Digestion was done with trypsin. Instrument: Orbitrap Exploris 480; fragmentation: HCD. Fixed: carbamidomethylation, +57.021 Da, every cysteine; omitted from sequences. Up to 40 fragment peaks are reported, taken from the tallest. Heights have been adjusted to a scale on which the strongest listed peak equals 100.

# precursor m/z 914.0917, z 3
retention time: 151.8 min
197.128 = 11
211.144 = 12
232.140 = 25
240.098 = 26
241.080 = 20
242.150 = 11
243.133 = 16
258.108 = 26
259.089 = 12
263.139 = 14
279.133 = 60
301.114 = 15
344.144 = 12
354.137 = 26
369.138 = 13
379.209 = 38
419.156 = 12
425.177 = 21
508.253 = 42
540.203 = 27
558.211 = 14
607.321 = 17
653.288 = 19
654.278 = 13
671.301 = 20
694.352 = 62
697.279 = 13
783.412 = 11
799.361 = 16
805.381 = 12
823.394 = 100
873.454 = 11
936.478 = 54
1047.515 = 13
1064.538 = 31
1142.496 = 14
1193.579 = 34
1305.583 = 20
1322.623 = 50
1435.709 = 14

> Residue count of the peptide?
A total of 23 residues.

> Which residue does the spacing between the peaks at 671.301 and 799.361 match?
With a residue mass of 128.059, glutamine (Q) matches the gap of 128.060.

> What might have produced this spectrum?
EQNADIQLDDYIEEQIESVEFGR (prob. 0.99)

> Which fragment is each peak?
232.140 = y_2, 379.209 = y_3, 508.253 = y_4, 607.321 = y_5, 694.352 = y_6, 823.394 = y_7, 936.478 = y_8, 1064.538 = y_9, 1193.579 = y_10, 1322.623 = y_11, 1435.709 = y_12, 258.108 = b_2, 558.211 = b_5, 671.301 = b_6, 799.361 = b_7, 1142.496 = b_10, 805.381 = y_7-H2O, 1047.515 = y_9-NH3, 240.098 = b_2-H2O, 241.080 = b_2-NH3, 354.137 = b_3-H2O, 425.177 = b_4-H2O, 540.203 = b_5-H2O, 653.288 = b_6-H2O, 654.278 = b_6-NH3, 242.150 = IQ internal, 243.133 = IE internal, 301.114 = NAD internal, 344.144 = LDD internal

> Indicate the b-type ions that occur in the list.
b2, b5, b6, b7 and b10.